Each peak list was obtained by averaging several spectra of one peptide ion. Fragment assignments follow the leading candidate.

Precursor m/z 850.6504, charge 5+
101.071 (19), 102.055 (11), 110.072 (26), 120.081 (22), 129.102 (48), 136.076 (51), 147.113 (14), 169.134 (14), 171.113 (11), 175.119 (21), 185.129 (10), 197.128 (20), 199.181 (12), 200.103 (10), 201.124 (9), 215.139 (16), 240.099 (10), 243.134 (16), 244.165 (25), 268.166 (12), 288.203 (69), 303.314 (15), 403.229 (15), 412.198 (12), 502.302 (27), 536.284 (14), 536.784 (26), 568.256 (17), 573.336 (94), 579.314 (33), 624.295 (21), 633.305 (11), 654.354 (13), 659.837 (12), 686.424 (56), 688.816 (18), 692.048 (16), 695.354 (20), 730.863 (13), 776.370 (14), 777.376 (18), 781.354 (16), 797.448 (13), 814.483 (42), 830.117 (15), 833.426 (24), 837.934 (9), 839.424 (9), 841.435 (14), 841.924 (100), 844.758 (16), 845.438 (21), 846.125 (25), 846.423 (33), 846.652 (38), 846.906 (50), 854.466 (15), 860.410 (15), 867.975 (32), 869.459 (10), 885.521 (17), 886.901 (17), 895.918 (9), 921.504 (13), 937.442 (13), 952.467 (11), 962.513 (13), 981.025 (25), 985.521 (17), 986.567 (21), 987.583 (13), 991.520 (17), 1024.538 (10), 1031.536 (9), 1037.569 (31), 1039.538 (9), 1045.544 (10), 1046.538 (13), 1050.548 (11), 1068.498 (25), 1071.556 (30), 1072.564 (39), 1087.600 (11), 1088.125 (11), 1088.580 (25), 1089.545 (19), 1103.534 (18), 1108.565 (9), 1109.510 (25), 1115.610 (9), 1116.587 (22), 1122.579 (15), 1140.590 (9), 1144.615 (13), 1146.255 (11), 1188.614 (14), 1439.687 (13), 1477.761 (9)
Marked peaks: y1 +R (175.119) | y2 +L (288.203) | y3 +D (403.229) | y4 +V (502.302) | y5 +A (573.336) | y6 +I (686.424) | y7 +Q (814.483) | y8 +A (885.521) | y9 +T (986.567) | y10 +E (1115.610) | b8 (985.521) | b9 +H (1122.579) | b14^2 (867.975) | b16^2 +PE (981.025) | b16^3 (654.354) | b17^2 +L (1037.569) | b17^3 (692.048) | b19^2 +VD (1144.615) | b26^3 (1045.544) | b30^3 (1188.614) | y7-NH3 (797.448) | b3-H2O^2 (169.134) | b25-NH3^2 (1477.761) | internal-PWQ (412.198) | immonium Q (101.071) | immonium E (102.055) | immonium H (110.072) | immonium F (120.081) | immonium Y (136.076) | y9 13C (987.583)
Peptide candidates:
#1 KLILDNC[+57.0215]QHIRPFVPELVDGKPWQSYETAQIAVDLR (confidence 90%)
Mods: carbamidomethylation on C7; Elemental formula: C192H302N52O55S; Calculated mass: 4248.2154 Da; Matched intensity: 37%; Backbone bonds with an ion: 16 of 35; Stretches of unproven order: K1-Q8, I10-V14, P15-E16, V18-D19, G20-Y26

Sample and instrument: Sample source (organism): Escherichia coli. The experiment used HCD for fragmentation.